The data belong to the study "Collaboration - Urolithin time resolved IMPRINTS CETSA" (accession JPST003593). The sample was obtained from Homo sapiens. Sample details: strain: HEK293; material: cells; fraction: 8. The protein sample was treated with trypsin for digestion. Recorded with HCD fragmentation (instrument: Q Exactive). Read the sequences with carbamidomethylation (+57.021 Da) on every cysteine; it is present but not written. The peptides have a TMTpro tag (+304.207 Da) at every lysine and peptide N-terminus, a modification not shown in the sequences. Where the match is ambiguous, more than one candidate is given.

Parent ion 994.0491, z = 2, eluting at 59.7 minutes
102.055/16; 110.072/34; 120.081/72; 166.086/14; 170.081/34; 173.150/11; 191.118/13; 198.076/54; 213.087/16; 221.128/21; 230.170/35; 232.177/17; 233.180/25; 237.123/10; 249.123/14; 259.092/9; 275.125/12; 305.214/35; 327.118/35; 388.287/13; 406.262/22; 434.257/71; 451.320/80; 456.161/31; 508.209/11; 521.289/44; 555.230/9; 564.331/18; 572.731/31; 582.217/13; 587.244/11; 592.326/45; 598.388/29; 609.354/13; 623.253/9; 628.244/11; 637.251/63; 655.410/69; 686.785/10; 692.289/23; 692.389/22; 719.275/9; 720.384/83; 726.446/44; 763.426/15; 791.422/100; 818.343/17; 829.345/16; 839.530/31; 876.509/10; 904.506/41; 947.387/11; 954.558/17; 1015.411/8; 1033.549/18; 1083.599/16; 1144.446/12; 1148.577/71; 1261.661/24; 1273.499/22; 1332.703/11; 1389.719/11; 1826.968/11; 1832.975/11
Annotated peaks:
| m/z | ion |
|---|---|
| 791.422 | b5 |
| 720.384 | b4 |
| 451.320 | y1 |
| 120.081 | imm(F) |
| 434.257 | b1 |
| 1148.577 | b8 |
| 655.410 | y3 |
| 592.326 | b3 |
| 521.289 | b2 |
| 726.446 | y4 |
| 904.506 | b6 |
| 305.214 | cleaved tag |
| 839.530 | y5 |
| 598.388 | y2 |
| 1261.661 | b9 |
| 406.262 | a1 |
| 692.389 | a4 |
| 564.331 | a3 |
| 1033.549 | b7 |
| 954.558 | y6 |
| 1083.599 | y7 |
| 102.055 | imm(E) |
| 763.426 | a5 |
| 1332.703 | b10 |
| 1389.719 | b11 |
| 876.509 | a6 |
Top hit: ESAQAIEDLAGFK [almost certain]
Formula: C76[13C]14H145N17[15N]4O28
Explained intensity: 59%
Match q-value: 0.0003
Species: Homo sapiens
Measured neutral mass: 1986.084 Da
Order not fixed by the main ion series: none